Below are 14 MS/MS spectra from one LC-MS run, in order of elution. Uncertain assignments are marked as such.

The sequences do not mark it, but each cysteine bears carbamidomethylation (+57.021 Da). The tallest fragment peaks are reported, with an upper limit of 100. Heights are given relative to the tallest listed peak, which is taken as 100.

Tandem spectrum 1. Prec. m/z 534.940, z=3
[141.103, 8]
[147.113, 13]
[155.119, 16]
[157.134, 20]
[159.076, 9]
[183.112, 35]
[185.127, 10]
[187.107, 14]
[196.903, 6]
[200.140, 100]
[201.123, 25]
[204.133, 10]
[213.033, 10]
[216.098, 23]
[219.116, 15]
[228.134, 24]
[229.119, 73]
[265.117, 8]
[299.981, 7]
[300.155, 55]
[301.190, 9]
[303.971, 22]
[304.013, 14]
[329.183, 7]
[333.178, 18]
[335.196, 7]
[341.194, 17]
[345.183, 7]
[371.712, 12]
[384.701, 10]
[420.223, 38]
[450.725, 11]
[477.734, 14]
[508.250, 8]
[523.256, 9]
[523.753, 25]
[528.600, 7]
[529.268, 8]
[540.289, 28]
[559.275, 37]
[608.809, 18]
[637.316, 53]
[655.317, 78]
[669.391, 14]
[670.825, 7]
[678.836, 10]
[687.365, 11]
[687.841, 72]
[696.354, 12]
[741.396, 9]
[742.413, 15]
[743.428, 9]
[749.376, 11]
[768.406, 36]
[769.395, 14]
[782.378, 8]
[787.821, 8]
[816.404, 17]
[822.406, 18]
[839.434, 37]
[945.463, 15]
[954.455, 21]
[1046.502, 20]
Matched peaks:
y1 +K 147.11
y3 +GE 333.18
y5 +PE 559.28
y6 +K 687.37
y7 +E 816.40
y8 +E 945.46
y9 +T 1046.50
y9 2+ 523.75
y11 2+ +GL 608.81
y12 2+ +G 637.32
y13 2+ +T 687.84
b2 +NL 228.13
b3 +T 329.18
y13-H2O 2+ 678.84
b13-NH3 2+ 655.32
a2 200.14
a3 301.19
prec-H2O 3+ 528.60
int TG 159.08
int TGG 216.10
Leading candidate: NLTGGLTEEKPEGEK with an M+1 precursor
Match probability: 99%
Measured neutral mass: 1601.798 Da (M+1 peak)

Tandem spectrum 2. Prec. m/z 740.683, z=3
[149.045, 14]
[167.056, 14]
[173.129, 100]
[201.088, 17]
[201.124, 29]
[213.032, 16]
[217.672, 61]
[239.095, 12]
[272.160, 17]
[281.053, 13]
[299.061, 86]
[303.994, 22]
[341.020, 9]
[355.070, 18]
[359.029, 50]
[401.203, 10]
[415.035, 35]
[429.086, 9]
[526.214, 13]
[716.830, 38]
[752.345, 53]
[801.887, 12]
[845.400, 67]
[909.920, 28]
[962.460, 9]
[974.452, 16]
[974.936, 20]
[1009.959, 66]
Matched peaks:
y7 845.40
y13 2+ 716.83
y14 2+ +A 752.35
y15 2+ +V 801.89
y17 2+ +ES 909.92
y19 2+ +AE 1009.96
b2 +SI 201.12
b3 +A 272.16
b4 +E 401.20
a2 173.13
int AE 201.09
Leading candidate: SIAEESVAGSGEEKPEEESVR with an M+1 precursor
Match probability: 90%
Measured neutral mass: 2219.027 Da (M+1 peak)

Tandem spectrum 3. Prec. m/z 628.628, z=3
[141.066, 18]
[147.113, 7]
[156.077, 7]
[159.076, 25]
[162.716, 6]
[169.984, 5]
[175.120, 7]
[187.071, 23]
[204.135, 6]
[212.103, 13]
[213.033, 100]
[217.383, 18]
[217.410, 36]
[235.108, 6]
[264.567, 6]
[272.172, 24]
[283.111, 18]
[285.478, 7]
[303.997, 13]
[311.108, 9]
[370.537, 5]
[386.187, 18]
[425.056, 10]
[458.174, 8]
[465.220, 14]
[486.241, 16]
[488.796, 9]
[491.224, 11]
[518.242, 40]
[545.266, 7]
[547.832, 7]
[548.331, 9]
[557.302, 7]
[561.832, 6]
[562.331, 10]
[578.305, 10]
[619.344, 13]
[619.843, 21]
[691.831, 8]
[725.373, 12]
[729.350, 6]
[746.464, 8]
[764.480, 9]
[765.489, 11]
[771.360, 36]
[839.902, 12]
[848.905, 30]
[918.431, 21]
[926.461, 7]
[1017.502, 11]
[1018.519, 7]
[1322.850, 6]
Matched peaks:
y1 +R 175.12
y2 +P 272.17
y5 +GSE 545.27
y7 +PE 771.36
y7 2+ 386.19
y8 +F 918.43
y9 +V 1017.50
y12 2+ +NNH 691.83
y16 2+ 848.91
b2 +GE 187.07
y16-H2O 2+ 839.90
a2 159.08
int VNNH 465.22
Leading candidate: GEGGTVNNHVFPEGSEPR with an M+1 precursor
Match probability: 90%
Measured neutral mass: 1882.862 Da (M+1 peak)

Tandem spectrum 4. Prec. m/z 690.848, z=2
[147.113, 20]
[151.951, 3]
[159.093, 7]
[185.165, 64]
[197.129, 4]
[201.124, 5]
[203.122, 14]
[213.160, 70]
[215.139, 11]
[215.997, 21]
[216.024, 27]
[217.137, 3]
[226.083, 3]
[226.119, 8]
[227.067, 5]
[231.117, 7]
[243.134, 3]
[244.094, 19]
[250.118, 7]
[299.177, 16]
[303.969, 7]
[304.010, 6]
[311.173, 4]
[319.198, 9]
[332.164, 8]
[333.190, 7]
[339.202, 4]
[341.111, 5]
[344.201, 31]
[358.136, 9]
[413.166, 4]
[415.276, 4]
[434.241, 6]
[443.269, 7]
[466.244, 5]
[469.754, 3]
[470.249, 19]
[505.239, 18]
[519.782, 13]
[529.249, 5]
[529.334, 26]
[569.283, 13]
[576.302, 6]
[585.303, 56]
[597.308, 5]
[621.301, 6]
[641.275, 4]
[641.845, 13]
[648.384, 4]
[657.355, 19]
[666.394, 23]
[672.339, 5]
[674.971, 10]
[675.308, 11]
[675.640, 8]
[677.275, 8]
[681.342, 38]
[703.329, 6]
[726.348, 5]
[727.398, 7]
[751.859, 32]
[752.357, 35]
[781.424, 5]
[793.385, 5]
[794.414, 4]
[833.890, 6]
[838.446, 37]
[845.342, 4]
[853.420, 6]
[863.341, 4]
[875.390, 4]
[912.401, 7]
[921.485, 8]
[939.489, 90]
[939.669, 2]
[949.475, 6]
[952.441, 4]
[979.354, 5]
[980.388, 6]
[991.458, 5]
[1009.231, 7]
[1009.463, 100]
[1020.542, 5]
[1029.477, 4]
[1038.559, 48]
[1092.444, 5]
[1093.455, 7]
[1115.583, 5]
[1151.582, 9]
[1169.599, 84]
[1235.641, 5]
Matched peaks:
y1 +K 147.11
y2 +W 333.19
y3 +T 434.24
y4 +Y 597.31
y5 +E 726.35
y7 +GE 912.40
y8 +P 1009.46
y8 2+ 505.24
y9 2+ +K 569.28
b2 +EL 243.13
y8-H2O 991.46
b9-H2O 1029.48
a2 215.14
prec-H2O 2+ 681.34
immonium W 159.09
Leading candidate: ELKPGEEYTWK with an M+1 precursor
Match probability: 99%
Measured neutral mass: 1379.681 Da (M+1 peak)

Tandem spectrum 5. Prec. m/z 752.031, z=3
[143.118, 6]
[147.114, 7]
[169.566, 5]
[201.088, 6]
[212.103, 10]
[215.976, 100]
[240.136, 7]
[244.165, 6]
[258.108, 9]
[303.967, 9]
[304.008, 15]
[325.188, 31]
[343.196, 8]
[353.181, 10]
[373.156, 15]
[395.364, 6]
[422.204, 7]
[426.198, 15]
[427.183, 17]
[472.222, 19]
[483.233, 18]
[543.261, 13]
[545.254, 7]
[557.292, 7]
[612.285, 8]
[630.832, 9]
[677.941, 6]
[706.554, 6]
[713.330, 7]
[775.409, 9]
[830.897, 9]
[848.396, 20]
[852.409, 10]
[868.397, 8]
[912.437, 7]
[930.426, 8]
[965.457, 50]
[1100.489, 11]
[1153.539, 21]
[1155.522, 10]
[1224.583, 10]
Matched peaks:
y1 +K 147.11
y8 868.40
y9 +P 965.46
y9 2+ 483.23
y11 +ST 1153.54
y12 +A 1224.58
y17 2+ 848.40
b2 +EA 201.09
b3 +G 258.11
b6 +ISV 557.29
y8-NH3 2+ 426.20
b4-H2O 353.18
int VPAG 325.19
int PAGM[Oxidation] 373.16
int PAGM[Oxidation]V 472.22
int PAGM[Oxidation]VA 543.26
Leading candidate: EAGISVPAGM[Oxidation]VASTPDEAYTAAK with an M+2 precursor
Match probability: 90%
Measured neutral mass: 2253.071 Da (M+2 peak)

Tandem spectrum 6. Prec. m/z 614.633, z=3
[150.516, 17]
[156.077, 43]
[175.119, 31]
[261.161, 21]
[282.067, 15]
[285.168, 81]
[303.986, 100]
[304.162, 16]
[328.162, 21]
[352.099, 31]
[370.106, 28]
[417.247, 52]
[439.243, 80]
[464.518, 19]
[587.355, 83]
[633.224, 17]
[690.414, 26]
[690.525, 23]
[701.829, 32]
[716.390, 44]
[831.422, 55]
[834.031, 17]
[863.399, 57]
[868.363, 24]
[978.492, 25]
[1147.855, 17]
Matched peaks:
y1 +R 175.12
y2 +E 304.16
y3 +L 417.25
y5 +GI 587.36
y6 +E 716.39
y7 +D 831.42
y8 +F 978.49
y12 2+ 701.83
b2 +RQ 285.17
b4 +PG 439.24
b8 863.40
Leading candidate: RQPGPPDDFDEGILER with an M+1 precursor
Match probability: 99%
Measured neutral mass: 1840.877 Da (M+1 peak)

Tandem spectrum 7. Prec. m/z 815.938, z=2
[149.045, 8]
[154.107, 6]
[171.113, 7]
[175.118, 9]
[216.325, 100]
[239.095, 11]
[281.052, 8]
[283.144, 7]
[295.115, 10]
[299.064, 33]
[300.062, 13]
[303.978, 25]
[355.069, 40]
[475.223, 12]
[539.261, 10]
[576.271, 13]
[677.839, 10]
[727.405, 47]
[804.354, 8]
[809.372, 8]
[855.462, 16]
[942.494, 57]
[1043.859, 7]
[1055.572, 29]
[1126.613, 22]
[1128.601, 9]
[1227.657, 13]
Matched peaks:
y1 +R 175.12
y6 727.41
y7 +Q 855.46
y8 +S 942.49
y9 +L 1055.57
y10 +A 1126.61
b2 +VA 171.11
Leading candidate: VAMTTALSQPNLVER with an M+1 precursor
Match probability: 99%
Measured neutral mass: 1629.861 Da (M+1 peak)

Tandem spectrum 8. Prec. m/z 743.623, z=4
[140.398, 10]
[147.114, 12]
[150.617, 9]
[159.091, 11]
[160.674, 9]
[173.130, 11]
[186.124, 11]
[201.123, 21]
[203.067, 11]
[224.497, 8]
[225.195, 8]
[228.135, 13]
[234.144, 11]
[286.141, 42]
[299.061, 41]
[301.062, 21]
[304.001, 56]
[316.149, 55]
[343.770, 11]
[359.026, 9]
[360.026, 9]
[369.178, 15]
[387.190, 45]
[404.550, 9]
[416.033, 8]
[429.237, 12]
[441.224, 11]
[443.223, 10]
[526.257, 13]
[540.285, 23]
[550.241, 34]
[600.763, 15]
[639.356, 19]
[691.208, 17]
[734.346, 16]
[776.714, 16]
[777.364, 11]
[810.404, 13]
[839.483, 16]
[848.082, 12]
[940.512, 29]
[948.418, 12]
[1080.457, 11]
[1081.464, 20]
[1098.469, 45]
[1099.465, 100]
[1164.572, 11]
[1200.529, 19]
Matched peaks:
y3 +HER 441.22
y4 +V 540.29
y5 +V 639.36
y7 +SI 839.48
y8 +T 940.51
y21 2+ 1164.57
y21 3+ 776.71
b2 +SD 203.07
b3 +L 316.15
b4 +L 429.24
b5-NH3 526.26
Leading candidate: SDLLNVDEGLERPM[Oxidation]SAASQTSIVVHER with an M+2 precursor
Match probability: 90%
Measured neutral mass: 2970.463 Da (M+2 peak)

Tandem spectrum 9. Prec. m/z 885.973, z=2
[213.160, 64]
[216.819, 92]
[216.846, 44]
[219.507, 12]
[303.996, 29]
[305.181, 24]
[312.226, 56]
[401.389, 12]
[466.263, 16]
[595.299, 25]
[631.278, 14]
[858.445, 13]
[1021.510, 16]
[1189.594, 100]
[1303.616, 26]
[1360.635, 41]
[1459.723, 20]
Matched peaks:
y3 +ASK 305.18
y9 1021.51
y11 +PA 1189.59
y11 2+ 595.30
y12 +N 1303.62
y13 +G 1360.64
y14 +V 1459.72
b2 +VL 213.16
b3 +V 312.23
Leading candidate: VLVVGNPAN[Deamidated]TNCLIASK
Match probability: 45%
Other candidates: VLVVGNPANTN[Deamidated]CLIASK (prob. 45%); something else (prob. 10%)
Localization is not certain.
Measured neutral mass: 1769.931 Da

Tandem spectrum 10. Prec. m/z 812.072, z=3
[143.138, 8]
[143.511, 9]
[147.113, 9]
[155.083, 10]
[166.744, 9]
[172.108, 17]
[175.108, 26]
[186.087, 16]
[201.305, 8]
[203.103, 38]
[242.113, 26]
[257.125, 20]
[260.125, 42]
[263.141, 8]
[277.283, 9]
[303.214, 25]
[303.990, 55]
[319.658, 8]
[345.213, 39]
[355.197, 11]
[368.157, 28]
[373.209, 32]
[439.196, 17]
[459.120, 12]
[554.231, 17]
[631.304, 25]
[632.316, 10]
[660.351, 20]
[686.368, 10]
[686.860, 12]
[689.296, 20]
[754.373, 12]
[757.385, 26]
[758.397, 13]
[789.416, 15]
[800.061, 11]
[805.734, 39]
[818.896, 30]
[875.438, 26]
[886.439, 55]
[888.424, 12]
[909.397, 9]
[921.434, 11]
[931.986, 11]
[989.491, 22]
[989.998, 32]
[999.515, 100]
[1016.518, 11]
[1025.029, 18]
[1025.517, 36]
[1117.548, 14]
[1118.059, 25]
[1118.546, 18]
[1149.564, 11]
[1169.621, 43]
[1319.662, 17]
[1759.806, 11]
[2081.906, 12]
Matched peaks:
y1 +K 147.11
y2 +R 303.21
y6 789.42
y9 +TQM 1149.56
y11 +GL 1319.66
y13 2+ +TS 754.37
y14 2+ +E 818.90
y15 2+ +I 875.44
y16 2+ +L 931.99
y17 2+ +D 989.49
y18 2+ +A 1025.03
y20 2+ +GQ 1117.55
b3 +QAG 257.13
b4-NH3 368.16
b5-NH3 439.20
a2 172.11
prec-H2O 3+ 805.73
y17 2+ 13C 990.00
y20 2+ 13C 1118.06
Leading candidate: QAGQADLIETSGLTQMEEIDRK with an M+1 precursor
Match probability: 99%
Measured neutral mass: 2433.194 Da (M+1 peak)

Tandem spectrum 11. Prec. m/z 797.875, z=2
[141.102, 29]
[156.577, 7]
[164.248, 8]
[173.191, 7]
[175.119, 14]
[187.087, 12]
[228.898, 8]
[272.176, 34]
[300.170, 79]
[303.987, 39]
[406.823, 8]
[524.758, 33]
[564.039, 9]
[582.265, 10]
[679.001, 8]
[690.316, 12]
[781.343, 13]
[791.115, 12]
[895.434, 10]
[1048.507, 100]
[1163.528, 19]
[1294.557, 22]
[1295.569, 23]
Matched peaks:
y1 +R 175.12
y6 781.34
y9 +PGI 1048.51
y9 2+ 524.76
y10 +D 1163.53
y10 2+ 582.27
y11 +M 1294.56
b2 +LW 300.17
a2 272.18
y11 13C 1295.57
Leading candidate: LWMDPGIQEAYDR with an M+1 precursor
Match probability: 90%
Measured neutral mass: 1593.735 Da (M+1 peak)

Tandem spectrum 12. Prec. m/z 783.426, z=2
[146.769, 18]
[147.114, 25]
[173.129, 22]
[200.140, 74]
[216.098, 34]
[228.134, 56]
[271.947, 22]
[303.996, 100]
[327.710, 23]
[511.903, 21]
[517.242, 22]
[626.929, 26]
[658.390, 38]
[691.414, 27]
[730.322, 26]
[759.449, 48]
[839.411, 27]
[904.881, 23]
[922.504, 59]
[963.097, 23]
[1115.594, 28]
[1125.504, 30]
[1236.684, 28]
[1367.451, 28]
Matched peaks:
y1 +K 147.11
y6 658.39
y7 +T 759.45
y8 +Y 922.50
y11 +NSL 1236.68
b2 +NL 228.13
a2 200.14
Leading candidate: NLTNSLYTPIVAMK with an M+1 precursor
Match probability: 90%
Measured neutral mass: 1564.837 Da (M+1 peak)

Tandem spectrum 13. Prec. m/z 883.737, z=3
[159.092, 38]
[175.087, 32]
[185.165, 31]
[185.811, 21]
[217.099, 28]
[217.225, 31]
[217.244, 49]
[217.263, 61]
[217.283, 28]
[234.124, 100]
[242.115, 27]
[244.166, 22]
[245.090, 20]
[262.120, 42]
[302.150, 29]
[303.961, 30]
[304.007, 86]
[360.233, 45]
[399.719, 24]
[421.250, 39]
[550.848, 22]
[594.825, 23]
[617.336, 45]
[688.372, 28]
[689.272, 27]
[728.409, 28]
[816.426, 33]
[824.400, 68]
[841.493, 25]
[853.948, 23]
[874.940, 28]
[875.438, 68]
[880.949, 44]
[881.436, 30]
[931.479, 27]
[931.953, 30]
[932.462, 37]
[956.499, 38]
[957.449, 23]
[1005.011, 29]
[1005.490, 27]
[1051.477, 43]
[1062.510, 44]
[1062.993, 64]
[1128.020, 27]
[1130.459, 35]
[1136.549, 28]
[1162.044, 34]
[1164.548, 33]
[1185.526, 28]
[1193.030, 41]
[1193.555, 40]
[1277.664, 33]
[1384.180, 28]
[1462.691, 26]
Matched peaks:
y3 +GRK 360.23
y7 728.41
y8 +L 841.49
y8 2+ 421.25
y9 +D 956.50
y13 1462.69
y15 2+ +GQ 824.40
y16 2+ +L 880.95
y17 2+ +T 931.48
y18 2+ +F 1005.01
y19 2+ +D 1062.51
y21 2+ +DM[Oxidation] 1193.56
b2 +NF 262.12
b2-NH3 245.09
a2 234.12
Leading candidate: NFDM[Oxidation]DFTLGQEFTEDLGPVDGRK with an M+2 precursor
Match probability: 99%
Measured neutral mass: 2648.189 Da (M+2 peak)

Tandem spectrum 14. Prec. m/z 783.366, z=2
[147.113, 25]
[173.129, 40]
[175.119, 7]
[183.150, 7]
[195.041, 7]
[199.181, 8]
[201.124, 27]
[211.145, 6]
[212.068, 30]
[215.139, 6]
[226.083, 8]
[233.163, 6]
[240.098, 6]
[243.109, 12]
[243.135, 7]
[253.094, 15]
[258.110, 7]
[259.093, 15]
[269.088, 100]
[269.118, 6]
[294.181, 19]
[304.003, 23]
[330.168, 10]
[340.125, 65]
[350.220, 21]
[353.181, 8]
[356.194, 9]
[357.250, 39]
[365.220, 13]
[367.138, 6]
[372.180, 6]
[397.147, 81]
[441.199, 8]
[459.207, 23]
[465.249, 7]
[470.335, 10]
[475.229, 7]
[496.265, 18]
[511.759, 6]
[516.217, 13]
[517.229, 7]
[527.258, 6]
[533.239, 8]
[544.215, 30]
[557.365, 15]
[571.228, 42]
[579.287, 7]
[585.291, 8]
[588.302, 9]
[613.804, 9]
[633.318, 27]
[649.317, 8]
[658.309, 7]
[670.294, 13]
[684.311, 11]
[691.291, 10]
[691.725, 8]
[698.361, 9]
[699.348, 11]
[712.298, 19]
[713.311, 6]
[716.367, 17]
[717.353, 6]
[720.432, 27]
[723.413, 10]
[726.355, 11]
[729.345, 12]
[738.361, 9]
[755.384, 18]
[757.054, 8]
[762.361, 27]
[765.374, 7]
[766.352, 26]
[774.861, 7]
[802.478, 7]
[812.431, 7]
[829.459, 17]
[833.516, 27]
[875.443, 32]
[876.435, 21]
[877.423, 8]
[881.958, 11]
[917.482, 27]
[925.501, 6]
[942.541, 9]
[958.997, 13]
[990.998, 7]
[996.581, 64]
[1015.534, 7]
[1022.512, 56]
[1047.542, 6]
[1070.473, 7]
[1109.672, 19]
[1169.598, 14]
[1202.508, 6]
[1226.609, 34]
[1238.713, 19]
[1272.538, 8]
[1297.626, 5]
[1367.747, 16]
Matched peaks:
y1 +K 147.11
y2 +F 294.18
y3 +A 365.22
y4 +M 496.27
y5 +H 633.32
y6 +E 762.36
y7 +L 875.44
y8 +F 1022.51
y8 2+ 511.76
y9 +F 1169.60
y9 2+ 585.29
y10 +G 1226.61
y10 2+ 613.80
y11 +A 1297.63
y11 2+ 649.32
y13 2+ +N[Ammonia-loss]G 726.36
b2 +NN[Ammonia-loss] 212.07
b3 +G 269.09
b4 +A 340.13
b5 +G 397.15
b6 +F 544.22
b7 +F 691.29
b10 +LEH 1070.47
b12 +MA 1272.54
b2-NH3 195.04
a6 516.22
prec-NH3 2+ 774.86
int LE-CO 215.14
int N[Ammonia-loss]GA 226.08
int LE 243.14
int GFFL 465.25
int FLEH 527.26
Leading candidate: NN[Ammonia-loss]GAGFFLEHMAFK
Match probability: 50%
Other candidates: N[Ammonia-loss]NGAGFFLEHMAFK (prob. 25%); something else (prob. 25%)
Localization is not certain.
Measured neutral mass: 1564.717 Da

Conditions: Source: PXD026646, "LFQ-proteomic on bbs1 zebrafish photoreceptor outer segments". Sample origin: Danio rerio. Study of the role of Bbs1/BBSome in zebrafish photoreceptor outer segment protein composition. Outer segments were mechanically isolated and sucrose-gradient enriched from adult (5 month) zygotic bbs1 mutants and wild-type sibling controls (4 pooled samples each) and analysed by label-free quantitative proteomics. Outer segments isolated from dissected retinae, sucrose gradient enrichment, iST kit digestion (trypsin), iRT spike-in; nanoLC C18 (M-Class) on Q Exactive HF-X, DDA top20 HCD, label-free quantification. Experimental condition: material: photoreceptor outer segments (retina); genotype: bbs1 knockout; time: adult, 5 months; extract: sucrose gradient enriched outer segments. The peptides come from proteins digested with trypsin. Fragmentation method: HCD.